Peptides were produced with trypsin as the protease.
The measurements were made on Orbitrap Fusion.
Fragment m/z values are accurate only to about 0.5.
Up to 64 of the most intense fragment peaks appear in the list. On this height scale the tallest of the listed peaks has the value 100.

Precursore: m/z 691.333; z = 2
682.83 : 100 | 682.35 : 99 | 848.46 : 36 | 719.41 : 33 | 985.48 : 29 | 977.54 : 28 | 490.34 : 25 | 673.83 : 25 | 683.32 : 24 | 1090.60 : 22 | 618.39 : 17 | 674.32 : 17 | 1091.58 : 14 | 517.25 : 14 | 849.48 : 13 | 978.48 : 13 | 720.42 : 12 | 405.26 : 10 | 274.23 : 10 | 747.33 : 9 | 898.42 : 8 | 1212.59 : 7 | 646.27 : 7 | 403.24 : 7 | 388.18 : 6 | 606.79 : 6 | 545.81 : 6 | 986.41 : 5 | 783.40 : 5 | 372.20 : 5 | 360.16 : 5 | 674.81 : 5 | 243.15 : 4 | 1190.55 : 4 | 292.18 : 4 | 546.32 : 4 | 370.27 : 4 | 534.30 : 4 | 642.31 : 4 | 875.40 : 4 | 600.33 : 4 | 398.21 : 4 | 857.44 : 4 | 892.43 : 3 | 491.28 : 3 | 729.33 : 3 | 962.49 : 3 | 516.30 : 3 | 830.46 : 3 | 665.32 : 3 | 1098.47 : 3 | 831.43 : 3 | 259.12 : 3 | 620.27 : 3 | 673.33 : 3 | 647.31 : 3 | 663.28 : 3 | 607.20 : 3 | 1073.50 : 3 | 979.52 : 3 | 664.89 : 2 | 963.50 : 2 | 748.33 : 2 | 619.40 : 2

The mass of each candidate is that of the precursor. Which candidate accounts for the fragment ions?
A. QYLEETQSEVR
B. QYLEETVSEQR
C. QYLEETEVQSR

A. Matched b and y ions: 16 for A, 11 for B and 11 for C.

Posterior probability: 99%
Fragment ions: y2+ = 274.23, b2+ = 292.18, b3-NH3+ = 388.18, y3+ = 403.24, b3+ = 405.26, y4+ = 490.34, y4+ isotope = 491.28, b4-H2O+ = 516.30, b4-NH3+ = 517.25, b4+ = 534.30, y9++ = 545.81, y5-H2O+ = 600.33, y5+ = 618.39, y5+ isotope = 619.40, b5-NH3+ = 646.27, b5-NH3+ isotope = 647.31, b5+ = 663.28, precursor-H2O++ = 682.35, y6+ = 719.41, y6+ isotope = 720.42, b6-NH3+ = 747.33, b6-NH3+ isotope = 748.33, y7-H2O+ = 830.46, y7+ = 848.46, y7+ isotope = 849.48, b7-NH3+ = 875.40, b7+ = 892.43, b8-NH3+ = 962.49, b8-NH3+ isotope = 963.50, y8+ = 977.54, y8+ isotope = 978.48, b8+ = 979.52, y9-NH3+ = 1073.50, y9+ = 1090.60, y9+ isotope = 1091.58, b10-NH3+ = 1190.55